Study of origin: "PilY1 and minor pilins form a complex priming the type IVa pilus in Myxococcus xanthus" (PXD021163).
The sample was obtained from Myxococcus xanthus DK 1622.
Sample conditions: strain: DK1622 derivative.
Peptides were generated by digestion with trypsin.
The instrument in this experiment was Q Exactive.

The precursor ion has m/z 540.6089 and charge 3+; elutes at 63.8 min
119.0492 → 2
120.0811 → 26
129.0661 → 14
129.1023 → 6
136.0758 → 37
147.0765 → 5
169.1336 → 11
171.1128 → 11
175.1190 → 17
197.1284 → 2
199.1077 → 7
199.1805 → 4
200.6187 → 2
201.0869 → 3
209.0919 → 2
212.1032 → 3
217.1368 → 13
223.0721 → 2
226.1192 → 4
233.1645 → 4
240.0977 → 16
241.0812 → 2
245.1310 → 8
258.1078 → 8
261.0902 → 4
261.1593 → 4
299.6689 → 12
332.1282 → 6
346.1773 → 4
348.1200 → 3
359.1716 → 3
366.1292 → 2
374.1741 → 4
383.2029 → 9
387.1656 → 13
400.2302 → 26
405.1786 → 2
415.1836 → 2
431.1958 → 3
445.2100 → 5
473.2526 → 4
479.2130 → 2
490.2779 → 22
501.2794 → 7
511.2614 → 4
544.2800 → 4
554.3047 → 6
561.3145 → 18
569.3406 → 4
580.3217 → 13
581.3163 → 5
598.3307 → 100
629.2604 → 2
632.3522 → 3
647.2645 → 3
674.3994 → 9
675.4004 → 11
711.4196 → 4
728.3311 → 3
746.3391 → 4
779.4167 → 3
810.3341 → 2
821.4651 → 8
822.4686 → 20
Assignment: LMEAVDSYIPTPQR
ID confidence: very strong
Mods: none; Molecular formula: C71H114N18O23S; Share of listed intensity explained: 56%; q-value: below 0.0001; Observed mass: 1618.805 Da
Matched peaks:
119.0492 → 2 <n/a>
120.0811 → 26 <n/a>
129.0661 → 14 <n/a>
129.1023 → 6 <n/a>
136.0758 → 37 <imm. Y>
147.0765 → 5 <n/a>
169.1336 → 11 <n/a>
171.1128 → 11 <internal-AV>
175.1190 → 17 <y(1)>
197.1284 → 2 <n/a>
199.1077 → 7 <internal-PT>
199.1805 → 4 <n/a>
200.6187 → 2 <y(3)²⁺>
201.0869 → 3 <internal-EA>
209.0919 → 2 <n/a>
212.1032 → 3 <n/a>
217.1368 → 13 <a(2)>
223.0721 → 2 <n/a>
226.1192 → 4 <internal-PQ>
233.1645 → 4 <n/a>
240.0977 → 16 <n/a>
241.0812 → 2 <n/a>
245.1310 → 8 <b(2)>
258.1078 → 8 <n/a>
261.0902 → 4 <internal-ME>
261.1593 → 4 <n/a>
299.6689 → 12 <y(5)²⁺>
332.1282 → 6 <internal-MEA>
346.1773 → 4 <a(3)>
348.1200 → 3 <internal-DSY-H2O>
359.1716 → 3 <n/a>
366.1292 → 2 <internal-DSY>
374.1741 → 4 <b(3)>
383.2029 → 9 <y(3)-NH3>
387.1656 → 13 <n/a>
400.2302 → 26 <y(3)>
405.1786 → 2 <n/a>
415.1836 → 2 <internal-EAVD>
431.1958 → 3 <internal-MEAV>
445.2100 → 5 <b(4)>
473.2526 → 4 <n/a>
479.2130 → 2 <internal-DSYI>
490.2779 → 22 <n/a>
501.2794 → 7 <y(4)>
511.2614 → 4 <n/a>
544.2800 → 4 <b(5)>
554.3047 → 6 <n/a>
561.3145 → 18 <n/a>
569.3406 → 4 <n/a>
580.3217 → 13 <y(5)-H2O>
581.3163 → 5 <n/a>
598.3307 → 100 <y(5)>
629.2604 → 2 <n/a>
632.3522 → 3 <n/a>
647.2645 → 3 <n/a>
674.3994 → 9 <n/a>
675.4004 → 11 <n/a>
711.4196 → 4 <y(6)>
728.3311 → 3 <b(7)-H2O>
746.3391 → 4 <b(7)>
779.4167 → 3 <n/a>
810.3341 → 2 <n/a>
821.4651 → 8 <n/a>
822.4686 → 20 <n/a>
Looks chimeric with: EQFLAPFAR, 2+, precursor 539.79. Ions: b(2) 258.1078, b(3) 405.1786, y(4) 490.2779, y(5) 561.3145, y(6) 674.3994, y(7) 821.4651